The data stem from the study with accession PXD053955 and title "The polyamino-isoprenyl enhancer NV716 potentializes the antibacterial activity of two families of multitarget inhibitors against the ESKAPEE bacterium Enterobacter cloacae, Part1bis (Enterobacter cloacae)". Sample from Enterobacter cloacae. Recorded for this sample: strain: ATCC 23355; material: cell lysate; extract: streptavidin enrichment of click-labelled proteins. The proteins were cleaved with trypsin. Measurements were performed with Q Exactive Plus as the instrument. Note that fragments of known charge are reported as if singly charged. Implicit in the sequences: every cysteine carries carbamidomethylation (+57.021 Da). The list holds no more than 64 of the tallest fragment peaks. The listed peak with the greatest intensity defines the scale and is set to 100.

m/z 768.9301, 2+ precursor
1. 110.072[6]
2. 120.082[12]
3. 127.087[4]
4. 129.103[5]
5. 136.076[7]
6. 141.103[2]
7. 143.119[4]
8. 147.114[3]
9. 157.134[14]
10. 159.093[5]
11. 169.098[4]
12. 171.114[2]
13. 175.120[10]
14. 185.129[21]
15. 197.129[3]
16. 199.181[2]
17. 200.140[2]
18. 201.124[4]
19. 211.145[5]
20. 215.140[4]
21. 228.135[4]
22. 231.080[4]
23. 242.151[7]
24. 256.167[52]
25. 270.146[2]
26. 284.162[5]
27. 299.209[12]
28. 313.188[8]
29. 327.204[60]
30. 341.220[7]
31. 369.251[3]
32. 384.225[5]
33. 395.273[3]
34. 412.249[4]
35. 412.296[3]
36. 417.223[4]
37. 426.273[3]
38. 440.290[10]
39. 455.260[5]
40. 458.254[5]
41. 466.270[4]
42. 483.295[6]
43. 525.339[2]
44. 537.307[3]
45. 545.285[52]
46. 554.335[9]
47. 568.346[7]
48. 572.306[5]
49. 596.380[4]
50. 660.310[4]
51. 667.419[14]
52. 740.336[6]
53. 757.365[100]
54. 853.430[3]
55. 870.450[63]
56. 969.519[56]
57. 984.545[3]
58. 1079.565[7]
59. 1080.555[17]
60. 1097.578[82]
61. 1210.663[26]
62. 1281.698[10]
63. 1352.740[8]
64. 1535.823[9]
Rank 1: AIAALQVIPDSPWR
Conf.: 0.50
Not ruled out: AIAAIQVIPDSPWR (confidence 0.50)
These differ only by I and L, which have the same mass.
Assigned peaks under the best match:
- a2, 157.13
- Imm-W, 159.09
- y1, 175.12
- b2, 185.13
- QV-CO internal, 200.14
- IP internal, 211.15
- QV internal, 228.14
- LQ internal, 242.15
- b3, 256.17
- a4, 299.21
- ALQ internal, 313.19
- b4, 327.20
- LQV internal, 341.22
- IAAL internal, 369.25
- AALQ internal, 384.23
- a5, 412.30
- b5, 440.29
- y3, 458.25
- y4, 545.29
- b6, 568.35
- y5, 660.31
- b7, 667.42
- y6-NH3, 740.34
- y6, 757.37
- y7-NH3, 853.43
- y7, 870.45
- y8, 969.52
- y9-H2O, 1079.57
- y9-NH3, 1080.56
- y9, 1097.58
- y10, 1210.66
- y11, 1281.70
- y12, 1352.74